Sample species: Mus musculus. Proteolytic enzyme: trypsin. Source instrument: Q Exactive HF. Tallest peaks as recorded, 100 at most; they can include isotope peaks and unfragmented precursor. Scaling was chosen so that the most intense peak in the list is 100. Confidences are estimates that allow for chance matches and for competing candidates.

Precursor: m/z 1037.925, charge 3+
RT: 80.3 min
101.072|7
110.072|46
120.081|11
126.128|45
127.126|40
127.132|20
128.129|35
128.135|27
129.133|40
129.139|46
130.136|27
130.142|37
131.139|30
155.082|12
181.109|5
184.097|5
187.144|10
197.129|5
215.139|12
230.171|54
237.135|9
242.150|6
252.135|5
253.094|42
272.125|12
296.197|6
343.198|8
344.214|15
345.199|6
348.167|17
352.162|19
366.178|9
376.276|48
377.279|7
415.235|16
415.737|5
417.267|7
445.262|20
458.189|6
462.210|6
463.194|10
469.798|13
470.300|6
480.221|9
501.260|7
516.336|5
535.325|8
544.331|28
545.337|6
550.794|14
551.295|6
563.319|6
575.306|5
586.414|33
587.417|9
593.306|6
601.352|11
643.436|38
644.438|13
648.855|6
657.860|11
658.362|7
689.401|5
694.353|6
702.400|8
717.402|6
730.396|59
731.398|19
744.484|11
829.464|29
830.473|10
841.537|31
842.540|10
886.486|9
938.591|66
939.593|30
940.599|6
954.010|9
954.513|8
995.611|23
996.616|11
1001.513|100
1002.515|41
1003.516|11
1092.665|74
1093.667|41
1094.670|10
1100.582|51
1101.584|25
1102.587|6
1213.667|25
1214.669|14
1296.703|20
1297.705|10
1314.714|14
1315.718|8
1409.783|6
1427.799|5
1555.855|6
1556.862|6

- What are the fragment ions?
  376.276 y1 +K(+229.16), 586.414 y3 +PI, 643.436 y4 +G, 744.484 y5 +T, 841.537 y6 +P, 938.591 y7 +P, 469.798 y7++, 995.611 y8 +G, 1092.665 y9 +P, 344.214 b1 +(+229.16)-N, 445.262 b2 +T, 544.331 b3 +V, 601.352 b4 +G, 730.396 b5 +E, 829.464 b6 +V, 886.486 b7 +G, 1001.513 b8 +D, 1100.582 b9 +V, 1213.667 b10 +I, 1314.714 b11 +T, 1427.799 b12 +I, 1555.855 b13 +Q, 954.010 b16++ +VHD, 1296.703 b11-H2O, 1409.783 b12-H2O, 417.267 a2, 516.336 a3, 702.400 a5, 155.082 PG internal, 187.144 IT-CO internal, 197.129 IT-H2O internal, 215.139 IT internal, 237.135 VH internal, 242.150 IQ internal, 252.135 PGP internal, 253.094 HD internal, 272.125 VGD internal, 343.198 TIQ internal, 352.162 VHD internal, 366.178 HDI internal, 480.221 QVHD internal, 563.319 PPTGPI internal, 101.072 imm Q, 110.072 imm H, 230.171 whole tag, 126.128 tag reporter, 127.126 tag reporter, 127.132 tag reporter, 128.129 tag reporter, 128.135 tag reporter, 129.133 tag reporter, 129.139 tag reporter, 130.136 tag reporter, 130.142 tag reporter, 131.139 tag reporter, 377.279 y1 iso1, 470.300 y7++ iso1, 545.337 b3 iso1, 587.417 y3 iso1, 644.438 y4 iso1, 731.398 b5 iso1, 830.473 b6 iso1, 842.540 y6 iso1, 939.593 y7 iso1, 940.599 y7 iso2, 954.513 b16++ iso1, 996.616 y8 iso1, 1002.515 b8 iso1, 1003.516 b8 iso2, 1093.667 y9 iso1, 1094.670 y9 iso2, 1101.584 b9 iso1, 1102.587 b9 iso2, 1214.669 b10 iso1, 1297.705 b11-H2O iso1, 1315.718 b11 iso1, 1556.862 b13 iso1

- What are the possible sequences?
  (+229.16)-NTVGEVGDVITIQVHDIPGPPTGPIK(+229.16) - very strong, 99%

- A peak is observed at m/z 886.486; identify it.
  The signal at m/z 886.486 is annotated b7: the first 7 residues (NTVGEVG), charge 1+.

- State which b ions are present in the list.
  b1, b2, b3, b4, b5, b6, b7, b8, b9, b10, b11, b12, b13 and b16.

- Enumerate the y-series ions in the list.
  y1, y3, y4, y5, y6, y7, y8 and y9.